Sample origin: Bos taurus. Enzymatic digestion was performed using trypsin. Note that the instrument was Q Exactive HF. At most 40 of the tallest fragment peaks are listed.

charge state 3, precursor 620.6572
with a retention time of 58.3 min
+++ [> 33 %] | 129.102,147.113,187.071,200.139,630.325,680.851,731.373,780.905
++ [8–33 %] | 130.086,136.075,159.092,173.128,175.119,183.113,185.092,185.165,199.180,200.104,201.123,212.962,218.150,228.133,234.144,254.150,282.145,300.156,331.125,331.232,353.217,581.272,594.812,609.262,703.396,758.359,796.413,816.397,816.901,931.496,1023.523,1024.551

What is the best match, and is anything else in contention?
EGIVTTAEQEVKEDIAK - almost certain

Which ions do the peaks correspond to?
y13++ 731.373, y2-H2O 200.139, y1-H2O 129.102, y1 147.113, y12++ 680.851, y11++ 630.325, b2 187.071, y14++ 780.905, y2 218.150, b3 300.156, y1-NH3 130.086, y2-NH3 201.123, y6 703.396, y10++ 594.812, y8 931.496, b3-H2O 282.145, y3 331.232